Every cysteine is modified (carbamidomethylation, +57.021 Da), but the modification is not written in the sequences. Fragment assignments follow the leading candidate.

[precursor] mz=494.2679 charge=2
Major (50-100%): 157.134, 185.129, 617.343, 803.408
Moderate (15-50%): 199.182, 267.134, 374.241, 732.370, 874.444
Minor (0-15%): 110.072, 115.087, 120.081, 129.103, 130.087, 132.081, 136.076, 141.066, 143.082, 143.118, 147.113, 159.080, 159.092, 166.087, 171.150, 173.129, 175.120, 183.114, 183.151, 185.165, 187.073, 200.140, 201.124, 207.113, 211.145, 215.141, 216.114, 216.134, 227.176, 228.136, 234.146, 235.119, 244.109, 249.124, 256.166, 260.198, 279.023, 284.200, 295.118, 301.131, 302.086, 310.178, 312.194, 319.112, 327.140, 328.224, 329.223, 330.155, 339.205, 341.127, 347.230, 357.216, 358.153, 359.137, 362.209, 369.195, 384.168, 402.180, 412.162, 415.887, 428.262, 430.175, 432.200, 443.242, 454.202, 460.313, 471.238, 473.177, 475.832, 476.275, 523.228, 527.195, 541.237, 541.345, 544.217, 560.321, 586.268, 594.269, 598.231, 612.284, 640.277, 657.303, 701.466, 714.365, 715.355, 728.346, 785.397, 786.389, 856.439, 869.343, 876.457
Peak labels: 147.113 [y1 +K], 260.198 [y2 +L], 374.241 [y3 +N], 560.321 [y4 +W], 617.343 [y5 +G], 732.370 [y6 +N[Deamidated]], 803.408 [y7 +A], 874.444 [y8 +A], 185.129 [b2 +LA], 256.166 [b3 +A], 728.346 [b7], 129.103 [y1-18], 130.087 [y1-17], 357.216 [y3-17], 157.134 [a2], 115.087 [int AA-28], 143.082 [int AA], 187.073 [int AN[Deamidated]], 200.140 [int NL-28], 216.114 [int GW-28], 228.136 [int NL], 244.109 [int GW], 301.131 [int WN], 358.153 [int GWN], 359.137 [int N[Deamidated]GW], 430.175 [int AN[Deamidated]GW], 471.238 [int GWNL], 473.177 [int N[Deamidated]GWN], 159.092 [immonium W]
Candidates, best first:
1. LAAN[Deamidated]GWNLK | 99%
Theoretical neutral mass: 986.5185 Da
Matched intensity: 69%
Observed mass: 986.521 Da
Order taken from the database: none

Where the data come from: The analysed material came from Homo sapiens. Fragmentation was done with HCD.